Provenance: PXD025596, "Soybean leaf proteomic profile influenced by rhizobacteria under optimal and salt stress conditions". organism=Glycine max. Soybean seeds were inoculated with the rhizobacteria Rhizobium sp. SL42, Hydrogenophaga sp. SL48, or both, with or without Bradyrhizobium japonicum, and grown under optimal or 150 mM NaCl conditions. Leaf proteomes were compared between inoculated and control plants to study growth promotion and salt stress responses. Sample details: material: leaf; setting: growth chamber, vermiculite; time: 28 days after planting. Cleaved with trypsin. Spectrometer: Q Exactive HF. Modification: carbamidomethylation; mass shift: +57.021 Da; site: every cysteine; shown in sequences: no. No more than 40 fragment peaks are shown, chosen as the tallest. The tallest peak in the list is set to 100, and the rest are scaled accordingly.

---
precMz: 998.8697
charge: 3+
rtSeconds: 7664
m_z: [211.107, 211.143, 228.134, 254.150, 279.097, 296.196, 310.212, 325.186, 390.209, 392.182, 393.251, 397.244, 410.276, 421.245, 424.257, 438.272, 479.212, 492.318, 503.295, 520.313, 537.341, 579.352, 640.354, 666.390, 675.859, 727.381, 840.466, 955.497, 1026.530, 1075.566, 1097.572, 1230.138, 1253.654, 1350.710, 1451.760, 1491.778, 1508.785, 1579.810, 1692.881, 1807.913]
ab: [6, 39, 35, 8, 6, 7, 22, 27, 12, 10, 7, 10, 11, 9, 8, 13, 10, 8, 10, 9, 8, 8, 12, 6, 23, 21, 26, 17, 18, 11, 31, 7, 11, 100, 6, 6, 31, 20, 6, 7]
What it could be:
- LNPLVSSLSLYDIAGTPGVAADISHINTR	0.99
Chemical formula: C132H216N36O43
Precursor mass error: +1.7 ppm
Explained intensity: 92%
Backbone bonds with an ion: 19 of 28
Protein's organism: Glycine max
Observed mass: 2993.587 Da
Order taken from the database: L1-N2, S6-Y11, G18-V19, N27-R29
Peak assignments:
| m/z | ion |
|---|---|
| 390.209 | y3 +NTR |
| 503.295 | y4 +I |
| 640.354 | y5 +H |
| 727.381 | y6 +S |
| 840.466 | y7 +I |
| 955.497 | y8 +D |
| 1026.530 | y9 +A |
| 1097.572 | y10 +A |
| 1253.654 | y12 +GV |
| 1350.710 | y13 +P |
| 675.859 | y13(2+) |
| 1451.760 | y14 +T |
| 1508.785 | y15 +G |
| 1579.810 | y16 +A |
| 1692.881 | y17 +I |
| 1807.913 | y18 +D |
| 228.134 | b2 +LN |
| 325.186 | b3 +P |
| 438.272 | b4 +L |
| 537.341 | b5 +V |
| 1491.778 | y15-NH3 |
| 211.107 | b2-NH3 |
| 421.245 | b4-NH3 |
| 520.313 | b5-NH3 |
| 410.276 | a4 |
| 211.143 | internal-PL |
| 254.150 | internal-PGV |
| 279.097 | internal-YD |
| 310.212 | internal-PLV |
| 392.182 | internal-LYD |
| 397.244 | internal-PLVS |
| 424.257 | internal-NPLV |
| 479.212 | internal-SLYD |